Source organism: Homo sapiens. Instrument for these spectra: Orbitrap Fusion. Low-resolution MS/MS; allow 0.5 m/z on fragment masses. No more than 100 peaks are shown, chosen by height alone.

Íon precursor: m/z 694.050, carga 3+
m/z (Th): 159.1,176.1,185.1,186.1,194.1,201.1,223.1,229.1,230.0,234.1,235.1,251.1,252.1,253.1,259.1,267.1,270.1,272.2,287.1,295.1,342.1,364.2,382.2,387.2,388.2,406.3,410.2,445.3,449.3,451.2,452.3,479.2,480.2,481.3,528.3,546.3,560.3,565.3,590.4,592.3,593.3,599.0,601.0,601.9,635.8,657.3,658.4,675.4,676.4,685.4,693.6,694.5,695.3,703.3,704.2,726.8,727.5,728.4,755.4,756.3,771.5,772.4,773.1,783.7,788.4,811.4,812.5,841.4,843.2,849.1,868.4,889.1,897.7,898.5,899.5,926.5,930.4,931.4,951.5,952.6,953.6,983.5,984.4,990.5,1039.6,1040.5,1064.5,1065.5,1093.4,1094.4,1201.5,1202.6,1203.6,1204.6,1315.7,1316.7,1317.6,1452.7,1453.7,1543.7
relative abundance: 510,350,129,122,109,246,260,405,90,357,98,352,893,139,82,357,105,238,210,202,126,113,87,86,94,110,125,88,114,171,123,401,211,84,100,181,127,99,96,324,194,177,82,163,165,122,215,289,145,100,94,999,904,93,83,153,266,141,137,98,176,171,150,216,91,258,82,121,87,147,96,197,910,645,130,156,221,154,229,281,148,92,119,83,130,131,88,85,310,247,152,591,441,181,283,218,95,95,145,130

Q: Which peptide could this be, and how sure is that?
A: TGQPMIHIYLDK[+8.0142]ETGK[+8.0142]PK[+8.0142]
Estimated confidence: 0.99
Lower-ranked matches: -

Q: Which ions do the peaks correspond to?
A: 252.1 (y2), 388.2 (y3), 445.3 (y4), 223.1 (y4++), 546.3 (y5), 675.4 (y6), 811.4 (y7), 406.3 (y7++), 926.5 (y8), 1039.6 (y9), 1202.6 (y10), 601.9 (y10++), 1315.7 (y11), 658.4 (y11++), 1452.7 (y12), 726.8 (y12++), 783.7 (y13++), 849.1 (y14++), 897.7 (y15++), 159.1 (b2), 287.1 (b3), 703.3 (b12++), 234.1 (y2-H2O), 657.3 (y6-H2O), 952.6 (y16-H2O++), 270.1 (b3-NH3), 259.1 (a3), 676.4 (y6 isotope), 812.5 (y7 isotope), 1203.6 (y10 isotope), 1316.7 (y11 isotope)

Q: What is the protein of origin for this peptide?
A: RNA-binding protein EWS (EWSR1, Q01844), residues 393 to 410.